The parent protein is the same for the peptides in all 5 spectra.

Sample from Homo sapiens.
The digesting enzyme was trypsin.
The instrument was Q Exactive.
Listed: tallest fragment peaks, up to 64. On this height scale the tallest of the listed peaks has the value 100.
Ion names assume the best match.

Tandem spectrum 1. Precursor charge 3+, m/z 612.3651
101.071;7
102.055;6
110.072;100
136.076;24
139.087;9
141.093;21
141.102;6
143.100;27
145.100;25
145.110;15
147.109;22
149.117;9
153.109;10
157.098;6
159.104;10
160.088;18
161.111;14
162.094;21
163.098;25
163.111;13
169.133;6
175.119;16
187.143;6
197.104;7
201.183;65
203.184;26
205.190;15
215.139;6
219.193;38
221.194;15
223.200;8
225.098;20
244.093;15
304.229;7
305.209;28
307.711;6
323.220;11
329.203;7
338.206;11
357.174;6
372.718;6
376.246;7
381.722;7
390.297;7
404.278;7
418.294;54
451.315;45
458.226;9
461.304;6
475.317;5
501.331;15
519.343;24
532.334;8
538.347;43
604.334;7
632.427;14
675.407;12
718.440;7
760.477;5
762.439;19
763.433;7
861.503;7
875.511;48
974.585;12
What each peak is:
| m/z | ion |
|---|---|
| 451.315 | y1 +K[iTRAQ8plex] |
| 538.347 | y2 +S |
| 675.407 | y3 +H |
| 338.206 | y3 2+ |
| 762.439 | y4 +S |
| 381.722 | y4 2+ |
| 861.503 | y5 +V |
| 418.294 | b1 +[iTRAQ8plex]-I |
| 519.343 | b2 +T |
| 632.427 | b3 +L |
| 760.477 | b4 +Q |
| 875.511 | b5 +D |
| 974.585 | b6 +V |
| 329.203 | y3-H2O 2+ |
| 372.718 | y4-H2O 2+ |
| 501.331 | b2-H2O |
| 390.297 | a1 |
| 187.143 | int TL-CO |
| 197.104 | int SH-CO |
| 215.139 | int TL |
| 225.098 | int SH |
| 244.093 | int QD |
| 357.174 | int LQD |
| 101.071 | immonium Q |
| 110.072 | immonium H |
| 305.209 | tag ion |
Sequence: [iTRAQ8plex]-ITLQDVVSHSK[iTRAQ8plex], probability 99%

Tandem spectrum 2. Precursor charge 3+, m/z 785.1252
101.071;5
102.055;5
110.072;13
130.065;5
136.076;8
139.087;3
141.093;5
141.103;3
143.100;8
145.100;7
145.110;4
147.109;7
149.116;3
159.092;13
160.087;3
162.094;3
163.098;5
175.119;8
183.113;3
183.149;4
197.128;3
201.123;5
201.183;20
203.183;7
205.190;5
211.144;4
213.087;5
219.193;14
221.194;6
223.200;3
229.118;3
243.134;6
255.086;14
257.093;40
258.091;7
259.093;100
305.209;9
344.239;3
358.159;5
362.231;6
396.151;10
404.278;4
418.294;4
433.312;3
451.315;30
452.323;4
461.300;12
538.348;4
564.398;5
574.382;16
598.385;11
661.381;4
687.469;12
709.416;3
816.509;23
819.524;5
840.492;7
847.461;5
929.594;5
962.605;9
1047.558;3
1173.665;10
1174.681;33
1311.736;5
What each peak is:
| m/z | ion |
|---|---|
| 451.315 | y1 +K[iTRAQ8plex] |
| 598.385 | y2 +F |
| 840.492 | y4 +NQ |
| 362.231 | b1 +[iTRAQ8plex]-G |
| 461.300 | b2 +V |
| 574.382 | b3 +L |
| 687.469 | b4 +L |
| 816.509 | b5 +E |
| 929.594 | b6 +I |
| 1173.665 | b8 +ED |
| 709.416 | y3-NH3 |
| 433.312 | a2 |
| 358.159 | int IED |
| 101.071 | immonium Q |
| 102.055 | immonium E |
| 305.209 | tag ion |
Sequence: [iTRAQ8plex]-GVLLEIEDLQVNQFK[iTRAQ8plex], probability 99%

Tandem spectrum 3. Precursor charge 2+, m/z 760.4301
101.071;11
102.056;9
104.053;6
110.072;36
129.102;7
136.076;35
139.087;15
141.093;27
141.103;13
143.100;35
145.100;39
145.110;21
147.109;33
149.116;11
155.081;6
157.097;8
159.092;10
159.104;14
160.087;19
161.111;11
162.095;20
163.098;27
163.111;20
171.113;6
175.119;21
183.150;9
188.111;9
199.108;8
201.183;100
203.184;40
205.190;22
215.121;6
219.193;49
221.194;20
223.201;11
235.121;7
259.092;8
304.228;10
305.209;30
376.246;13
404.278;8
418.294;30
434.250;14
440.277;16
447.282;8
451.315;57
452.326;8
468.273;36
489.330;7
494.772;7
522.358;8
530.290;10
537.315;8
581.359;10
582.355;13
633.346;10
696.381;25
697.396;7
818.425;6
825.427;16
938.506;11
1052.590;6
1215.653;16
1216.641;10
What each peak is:
| m/z | ion |
|---|---|
| 451.315 | y1 +K[iTRAQ8plex] |
| 582.355 | y2 +M |
| 1052.590 | y6 |
| 468.273 | b1 +[iTRAQ8plex]-Y |
| 581.359 | b2 +L |
| 696.381 | b3 +D |
| 825.427 | b4 +E |
| 938.506 | b5 +L |
| 440.277 | a1 |
| 102.056 | immonium E |
| 104.053 | immonium M |
| 136.076 | immonium Y |
| 305.209 | tag ion |
Sequence: [iTRAQ8plex]-YLDELMK[iTRAQ8plex], probability 99%

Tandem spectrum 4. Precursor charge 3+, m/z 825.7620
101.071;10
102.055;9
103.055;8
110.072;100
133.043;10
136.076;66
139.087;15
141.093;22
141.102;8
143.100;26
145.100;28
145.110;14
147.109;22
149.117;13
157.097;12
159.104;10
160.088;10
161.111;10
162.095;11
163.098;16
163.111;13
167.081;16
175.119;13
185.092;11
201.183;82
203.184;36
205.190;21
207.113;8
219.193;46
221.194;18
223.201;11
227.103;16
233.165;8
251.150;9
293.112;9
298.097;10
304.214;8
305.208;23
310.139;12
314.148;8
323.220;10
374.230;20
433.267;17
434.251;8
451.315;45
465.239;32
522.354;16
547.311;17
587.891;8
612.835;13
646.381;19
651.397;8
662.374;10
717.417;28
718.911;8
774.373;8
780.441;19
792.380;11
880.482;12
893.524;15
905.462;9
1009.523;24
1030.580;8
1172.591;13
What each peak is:
| m/z | ion |
|---|---|
| 451.315 | y1 +K[iTRAQ8plex] |
| 522.354 | y2 +A |
| 651.397 | y3 +E |
| 780.441 | y4 +E |
| 893.524 | y5 +L |
| 1030.580 | y6 +H |
| 433.267 | b1 +[iTRAQ8plex]-Q |
| 547.311 | b2 +N |
| 646.381 | b3 +V |
| 717.417 | b4 +A |
| 880.482 | b5 +Y |
| 1009.523 | b6 +E |
| 1172.591 | b7 +Y |
| 101.071 | immonium Q |
| 102.055 | immonium E |
| 110.072 | immonium H |
| 133.043 | immonium C(cam) |
| 136.076 | immonium Y |
Sequence: [iTRAQ8plex]-QNVAYEYLC[Carbamidomethyl]HLEEAK[iTRAQ8plex], probability 99%

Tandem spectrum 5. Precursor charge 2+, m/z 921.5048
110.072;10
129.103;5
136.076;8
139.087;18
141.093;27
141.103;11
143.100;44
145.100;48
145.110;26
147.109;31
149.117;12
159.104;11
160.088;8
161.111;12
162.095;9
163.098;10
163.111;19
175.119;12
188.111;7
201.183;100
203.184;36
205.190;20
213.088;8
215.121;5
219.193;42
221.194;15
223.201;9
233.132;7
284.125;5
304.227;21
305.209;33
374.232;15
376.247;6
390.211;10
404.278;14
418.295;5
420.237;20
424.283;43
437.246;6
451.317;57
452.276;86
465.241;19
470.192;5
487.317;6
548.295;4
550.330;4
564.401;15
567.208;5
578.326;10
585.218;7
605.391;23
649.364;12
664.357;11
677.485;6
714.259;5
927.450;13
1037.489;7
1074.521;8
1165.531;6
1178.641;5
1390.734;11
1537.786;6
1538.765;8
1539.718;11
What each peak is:
| m/z | ion |
|---|---|
| 451.317 | y1 +K[iTRAQ8plex] |
| 564.401 | y2 +L |
| 677.485 | y3 +L |
| 1178.641 | y8 |
| 1390.734 | y10 +PD |
| 452.276 | b1 +[iTRAQ8plex]-F |
| 664.357 | b3 +PD |
| 1165.531 | b8 |
| 424.283 | a1 |
| 284.125 | int PDA |
| 585.218 | int PDAGED |
| 305.209 | tag ion |
Sequence: [iTRAQ8plex]-FPDAGEDELLK[iTRAQ8plex], probability 99%

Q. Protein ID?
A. Ras GTPase-activating-like protein IQGAP1 (IQGAP1, P46940).